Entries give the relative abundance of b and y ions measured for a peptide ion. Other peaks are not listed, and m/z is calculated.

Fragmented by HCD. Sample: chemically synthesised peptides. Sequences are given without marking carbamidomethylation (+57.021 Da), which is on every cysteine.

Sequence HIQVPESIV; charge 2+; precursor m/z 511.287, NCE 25
mz = 118.086 | intensity = 22 | label = y1+
mz = 231.170 | intensity = 14 | label = y2+
mz = 251.150 | intensity = 4 | label = b2+
mz = 288.169 | intensity = 5 | label = b5++
mz = 318.202 | intensity = 2 | label = y3+
mz = 352.690 | intensity = 8 | label = b6++
mz = 379.209 | intensity = 6 | label = b3+
mz = 396.206 | intensity = 24 | label = b7++
mz = 452.748 | intensity = 1 | label = b8++
mz = 478.277 | intensity = 74 | label = b4+
mz = 544.298 | intensity = 12 | label = y5+
mz = 575.330 | intensity = 1 | label = b5+
mz = 643.366 | intensity = 1 | label = y6+
mz = 704.373 | intensity = 30 | label = b6+
mz = 791.405 | intensity = 100 | label = b7+
mz = 904.489 | intensity = 37 | label = b8+

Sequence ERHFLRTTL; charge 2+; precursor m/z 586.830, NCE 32
mz = 132.102 | intensity = 17 | label = y1+
mz = 233.150 | intensity = 14 | label = y2+
mz = 286.151 | intensity = 34 | label = b2+
mz = 420.235 | intensity = 23 | label = b6++
mz = 444.259 | intensity = 33 | label = y7++
mz = 521.283 | intensity = 40 | label = b8++
mz = 522.309 | intensity = 100 | label = y8++
mz = 603.382 | intensity = 16 | label = y5+
mz = 683.362 | intensity = 18 | label = b5+
mz = 750.451 | intensity = 56 | label = y6+
mz = 887.510 | intensity = 90 | label = y7+

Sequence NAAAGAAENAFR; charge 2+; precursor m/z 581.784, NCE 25
mz = 175.119 | intensity = 3 | label = y1+
mz = 186.087 | intensity = 52 | label = b2+
mz = 257.124 | intensity = 54 | label = b3+
mz = 322.187 | intensity = 4 | label = y2+
mz = 328.162 | intensity = 21 | label = b4+
mz = 354.177 | intensity = 1 | label = y6++
mz = 385.183 | intensity = 5 | label = b5+
mz = 389.696 | intensity = 1 | label = y7++
mz = 393.224 | intensity = 2 | label = y3+
mz = 418.206 | intensity = 2 | label = y8++
mz = 453.725 | intensity = 4 | label = y9++
mz = 456.220 | intensity = 5 | label = b6+
mz = 489.244 | intensity = 8 | label = y10++
mz = 507.267 | intensity = 8 | label = y4+
mz = 524.762 | intensity = 2 | label = y11++
mz = 527.257 | intensity = 2 | label = b7+
mz = 636.310 | intensity = 17 | label = y5+
mz = 656.300 | intensity = 1 | label = b8+
mz = 707.347 | intensity = 35 | label = y6+
mz = 778.384 | intensity = 19 | label = y7+
mz = 835.406 | intensity = 100 | label = y8+
mz = 841.380 | intensity = 1 | label = b10+
mz = 906.443 | intensity = 88 | label = y9+
mz = 977.480 | intensity = 47 | label = y10+
mz = 988.448 | intensity = 1 | label = b11+
mz = 1048.517 | intensity = 1 | label = y11+

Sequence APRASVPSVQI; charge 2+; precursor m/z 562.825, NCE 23
mz = 132.102 | intensity = 3 | label = y1+
mz = 169.097 | intensity = 1 | label = b2+
mz = 260.160 | intensity = 48 | label = y2+
mz = 325.198 | intensity = 1 | label = b3+
mz = 340.198 | intensity = 5 | label = b7++
mz = 359.229 | intensity = 5 | label = y3+
mz = 383.714 | intensity = 8 | label = b8++
mz = 396.235 | intensity = 1 | label = b4+
mz = 433.248 | intensity = 34 | label = b9++
mz = 446.261 | intensity = 1 | label = y4+
mz = 497.277 | intensity = 78 | label = b10++
mz = 543.314 | intensity = 42 | label = y5+
mz = 582.336 | intensity = 79 | label = b6+
mz = 642.382 | intensity = 1 | label = y6+
mz = 679.389 | intensity = 2 | label = b7+
mz = 766.421 | intensity = 29 | label = b8+
mz = 865.489 | intensity = 100 | label = b9+
mz = 956.552 | intensity = 1 | label = y9+
mz = 993.548 | intensity = 10 | label = b10+

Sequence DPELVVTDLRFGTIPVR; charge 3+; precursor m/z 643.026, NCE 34
mz = 175.119 | intensity = 16 | label = y1+
mz = 213.087 | intensity = 21 | label = b2+
mz = 342.130 | intensity = 58 | label = b3+
mz = 371.240 | intensity = 6 | label = y3+
mz = 455.214 | intensity = 20 | label = b4+
mz = 473.285 | intensity = 2 | label = y8++
mz = 529.827 | intensity = 81 | label = y9++
mz = 554.282 | intensity = 8 | label = b5+
mz = 585.372 | intensity = 1 | label = y5+
mz = 587.341 | intensity = 6 | label = y10++
mz = 637.864 | intensity = 23 | label = y11++
mz = 642.393 | intensity = 3 | label = y6+
mz = 653.350 | intensity = 2 | label = b6+
mz = 687.399 | intensity = 75 | label = y12++
mz = 736.933 | intensity = 100 | label = y13++
mz = 754.398 | intensity = 1 | label = b7+
mz = 789.462 | intensity = 7 | label = y7+
mz = 793.475 | intensity = 49 | label = y14++
mz = 857.996 | intensity = 26 | label = y15++
mz = 906.523 | intensity = 2 | label = y16++

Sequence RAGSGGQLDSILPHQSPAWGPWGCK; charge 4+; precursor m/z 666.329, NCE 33
mz = 147.113 | intensity = 12 | label = y1+
mz = 243.625 | intensity = 8 | label = b6++
mz = 307.143 | intensity = 5 | label = y2+
mz = 307.654 | intensity = 6 | label = b7++
mz = 324.152 | intensity = 13 | label = y5++
mz = 352.663 | intensity = 4 | label = y6++
mz = 364.165 | intensity = 15 | label = y3+
mz = 372.199 | intensity = 6 | label = b4+
mz = 429.220 | intensity = 19 | label = b5+
mz = 445.703 | intensity = 4 | label = y7++
mz = 486.242 | intensity = 29 | label = b6+
mz = 550.244 | intensity = 11 | label = y4+
mz = 614.300 | intensity = 100 | label = b7+
mz = 647.297 | intensity = 19 | label = y5+
mz = 704.318 | intensity = 27 | label = y6+
mz = 705.822 | intensity = 12 | label = y12++
mz = 727.385 | intensity = 9 | label = b8+
mz = 754.349 | intensity = 45 | label = y13++
mz = 759.395 | intensity = 7 | label = b15++
mz = 810.891 | intensity = 7 | label = y14++
mz = 842.411 | intensity = 12 | label = b9+
mz = 886.956 | intensity = 10 | label = b18++
mz = 890.398 | intensity = 11 | label = y7+
mz = 910.949 | intensity = 9 | label = y16++
mz = 929.444 | intensity = 9 | label = b10+
mz = 968.462 | intensity = 8 | label = y17++
mz = 1042.528 | intensity = 5 | label = b11+
mz = 1058.488 | intensity = 15 | label = y9+
mz = 1145.520 | intensity = 13 | label = y10+
mz = 1155.612 | intensity = 5 | label = b12+
mz = 1273.578 | intensity = 5 | label = y11+
mz = 1507.690 | intensity = 9 | label = y13+

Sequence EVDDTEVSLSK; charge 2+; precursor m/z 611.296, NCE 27
mz = 147.113 | intensity = 31 | label = y1+
mz = 229.118 | intensity = 35 | label = b2+
mz = 234.145 | intensity = 25 | label = y2+
mz = 347.229 | intensity = 16 | label = y3+
mz = 434.261 | intensity = 58 | label = y4+
mz = 533.329 | intensity = 39 | label = y5+
mz = 662.372 | intensity = 37 | label = y6+
mz = 763.420 | intensity = 60 | label = y7+
mz = 878.447 | intensity = 21 | label = y8+
mz = 993.474 | intensity = 100 | label = y9+

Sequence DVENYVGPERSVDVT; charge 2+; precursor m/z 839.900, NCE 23
mz = 120.066 | intensity = 3 | label = y1+
mz = 215.103 | intensity = 25 | label = b2+
mz = 219.134 | intensity = 11 | label = y2+
mz = 334.161 | intensity = 7 | label = y3+
mz = 344.145 | intensity = 10 | label = b3+
mz = 433.229 | intensity = 2 | label = y4+
mz = 458.188 | intensity = 18 | label = b4+
mz = 520.261 | intensity = 2 | label = y5+
mz = 529.777 | intensity = 1 | label = y10++
mz = 580.273 | intensity = 2 | label = b10++
mz = 611.309 | intensity = 1 | label = y11++
mz = 621.251 | intensity = 58 | label = b5+
mz = 623.789 | intensity = 10 | label = b11++
mz = 668.331 | intensity = 3 | label = y12++
mz = 673.323 | intensity = 7 | label = b12++
mz = 676.362 | intensity = 5 | label = y6+
mz = 720.320 | intensity = 33 | label = b6+
mz = 730.836 | intensity = 53 | label = b13++
mz = 732.852 | intensity = 8 | label = y13++
mz = 777.341 | intensity = 8 | label = b7+
mz = 780.370 | intensity = 40 | label = b14++
mz = 782.386 | intensity = 1 | label = y14++
mz = 805.405 | intensity = 1 | label = y7+
mz = 902.458 | intensity = 27 | label = y8+
mz = 959.479 | intensity = 100 | label = y9+
mz = 1058.548 | intensity = 42 | label = y10+
mz = 1159.538 | intensity = 4 | label = b10+
mz = 1221.611 | intensity = 7 | label = y11+
mz = 1246.570 | intensity = 3 | label = b11+
mz = 1335.654 | intensity = 4 | label = y12+
mz = 1345.638 | intensity = 11 | label = b12+
mz = 1460.665 | intensity = 5 | label = b13+
mz = 1464.697 | intensity = 1 | label = y13+